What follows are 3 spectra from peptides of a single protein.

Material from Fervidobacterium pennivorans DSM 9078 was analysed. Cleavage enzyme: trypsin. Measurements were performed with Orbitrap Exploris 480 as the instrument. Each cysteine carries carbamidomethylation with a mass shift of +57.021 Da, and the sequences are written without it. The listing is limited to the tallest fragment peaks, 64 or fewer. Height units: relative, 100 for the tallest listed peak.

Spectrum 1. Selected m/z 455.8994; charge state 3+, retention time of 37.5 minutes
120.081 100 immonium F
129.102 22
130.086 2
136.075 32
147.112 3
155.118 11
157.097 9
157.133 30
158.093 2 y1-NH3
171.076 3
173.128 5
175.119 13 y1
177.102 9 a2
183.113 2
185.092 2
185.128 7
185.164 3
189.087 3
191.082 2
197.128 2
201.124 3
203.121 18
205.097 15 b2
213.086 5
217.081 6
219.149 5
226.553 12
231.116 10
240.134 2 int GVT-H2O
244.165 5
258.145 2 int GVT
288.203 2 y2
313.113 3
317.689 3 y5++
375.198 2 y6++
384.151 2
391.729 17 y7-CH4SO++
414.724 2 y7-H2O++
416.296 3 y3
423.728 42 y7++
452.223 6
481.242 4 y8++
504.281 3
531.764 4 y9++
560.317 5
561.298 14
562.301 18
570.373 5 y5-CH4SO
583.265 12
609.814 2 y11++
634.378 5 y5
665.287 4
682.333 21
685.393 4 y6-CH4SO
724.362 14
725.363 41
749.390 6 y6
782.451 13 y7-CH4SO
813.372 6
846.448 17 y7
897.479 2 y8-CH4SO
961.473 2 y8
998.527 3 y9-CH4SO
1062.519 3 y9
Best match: FGVTDPDAM(ox)KLR
Match confidence: firm
Probably co-isolated: VMVMYGGR, charge 2, m/z 456.72; its peaks: 231.116 b2, 452.223 y4, 583.265 y5, 682.333 y6, 813.372 y7

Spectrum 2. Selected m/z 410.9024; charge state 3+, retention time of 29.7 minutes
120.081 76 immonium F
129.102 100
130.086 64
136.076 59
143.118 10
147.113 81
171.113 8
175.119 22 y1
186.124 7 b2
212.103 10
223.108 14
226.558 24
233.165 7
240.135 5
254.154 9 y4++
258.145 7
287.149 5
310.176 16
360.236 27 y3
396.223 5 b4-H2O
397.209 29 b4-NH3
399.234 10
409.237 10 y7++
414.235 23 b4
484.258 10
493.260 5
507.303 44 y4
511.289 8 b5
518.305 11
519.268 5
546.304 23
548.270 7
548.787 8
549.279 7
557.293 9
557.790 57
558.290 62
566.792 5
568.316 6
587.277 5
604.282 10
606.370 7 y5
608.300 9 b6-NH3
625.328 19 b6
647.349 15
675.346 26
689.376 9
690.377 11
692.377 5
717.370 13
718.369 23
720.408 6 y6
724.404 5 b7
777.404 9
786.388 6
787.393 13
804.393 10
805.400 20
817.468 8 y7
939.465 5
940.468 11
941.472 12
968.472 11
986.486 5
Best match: KGLDPNVFGKR
Match confidence: firm

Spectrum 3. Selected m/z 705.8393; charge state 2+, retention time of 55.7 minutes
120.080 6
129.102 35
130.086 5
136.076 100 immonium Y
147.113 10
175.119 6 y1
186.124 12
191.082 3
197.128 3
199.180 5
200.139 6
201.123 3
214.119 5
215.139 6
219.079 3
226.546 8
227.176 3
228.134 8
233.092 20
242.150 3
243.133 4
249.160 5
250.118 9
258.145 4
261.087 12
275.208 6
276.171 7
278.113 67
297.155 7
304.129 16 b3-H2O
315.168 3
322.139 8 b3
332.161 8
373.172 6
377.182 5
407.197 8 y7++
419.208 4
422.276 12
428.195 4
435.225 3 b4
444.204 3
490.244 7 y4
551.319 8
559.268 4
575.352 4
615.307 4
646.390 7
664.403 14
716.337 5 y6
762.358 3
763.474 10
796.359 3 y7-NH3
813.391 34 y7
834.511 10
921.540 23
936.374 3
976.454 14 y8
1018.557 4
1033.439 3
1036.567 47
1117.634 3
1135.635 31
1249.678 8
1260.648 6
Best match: GTYIYPPEPSMR
Match confidence: firm

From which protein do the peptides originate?
methylmalonyl-CoA mutase (Ferpe_2025, H9UEX9).

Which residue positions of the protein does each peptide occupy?
GTYIYPPEPSMR (202-213), KGLDPNVFGKR (267-277), FGVTDPDAMKLR (310-321).

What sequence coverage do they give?
In residues: 35 of 554, or 6%.